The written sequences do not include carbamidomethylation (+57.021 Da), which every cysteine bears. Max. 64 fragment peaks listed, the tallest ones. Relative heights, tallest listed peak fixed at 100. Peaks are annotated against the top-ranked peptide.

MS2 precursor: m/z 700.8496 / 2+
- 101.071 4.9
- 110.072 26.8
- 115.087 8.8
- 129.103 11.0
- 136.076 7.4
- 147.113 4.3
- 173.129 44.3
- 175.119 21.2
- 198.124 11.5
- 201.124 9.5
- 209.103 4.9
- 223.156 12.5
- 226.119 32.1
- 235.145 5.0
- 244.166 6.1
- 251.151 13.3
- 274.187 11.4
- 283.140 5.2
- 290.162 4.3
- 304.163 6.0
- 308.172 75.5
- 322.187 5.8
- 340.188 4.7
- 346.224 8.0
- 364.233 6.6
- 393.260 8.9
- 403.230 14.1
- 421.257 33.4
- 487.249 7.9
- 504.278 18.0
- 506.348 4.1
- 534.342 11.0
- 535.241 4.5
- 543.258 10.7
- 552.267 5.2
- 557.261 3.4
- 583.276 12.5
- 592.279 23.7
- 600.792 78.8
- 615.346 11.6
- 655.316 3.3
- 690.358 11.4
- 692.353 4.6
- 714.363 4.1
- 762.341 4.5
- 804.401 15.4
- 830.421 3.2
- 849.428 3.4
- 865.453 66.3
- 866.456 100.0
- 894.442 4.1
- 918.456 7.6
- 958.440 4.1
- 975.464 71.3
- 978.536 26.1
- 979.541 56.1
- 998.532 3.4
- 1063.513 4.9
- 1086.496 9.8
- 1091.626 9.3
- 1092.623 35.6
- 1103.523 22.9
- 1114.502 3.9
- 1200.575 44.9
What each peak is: 175.119 (y1 +R); 304.163 (y2 +E); 403.230 (y3 +V); 504.278 (y4 +T); 690.358 (y5 +W); 804.401 (y6 +N); 975.464 (y8 +GN); 1103.523 (y9 +Q); 552.267 (y9²⁺); 1200.575 (y10 +P); 600.792 (y10²⁺); 201.124 (b2 +TV); 487.249 (y4-NH3); 958.440 (y8-NH3); 1086.496 (y9-NH3); 543.258 (y9-H2O²⁺); 592.279 (y10-NH3²⁺); 173.129 (a2); 283.140 (internal-PQG); 101.071 (immonium Q)
Best candidate: TVPQGNNWTVER
ID confidence: 99%
Modified residues: none
Chemical formula: C60H93N19O20
Precursor mass error: +0.2 ppm
Backbone bonds with an ion: 9 of 11
Taxon: Vibrio cholerae
Probably co-isolated: VAHIIPLHDEVR [z=2] - 274.187 (y2); 308.172 (b3); 421.257 (b4); 534.342 (b5); 655.316 (y5); 865.453 (y7); 978.536 (y8); 1091.626 (y9)

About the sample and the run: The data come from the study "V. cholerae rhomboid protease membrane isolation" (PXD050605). Sample organism: Vibrio cholerae O1 biovar El Tor str. N16961. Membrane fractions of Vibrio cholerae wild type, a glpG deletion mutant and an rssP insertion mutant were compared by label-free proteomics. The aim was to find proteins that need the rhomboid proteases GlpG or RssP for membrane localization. Experimental condition: strain: N16961; material: membrane fraction; fraction: gel band 10. The sample was digested using trypsin. The mass spectrometer used for acquisition was Orbitrap Fusion Lumos.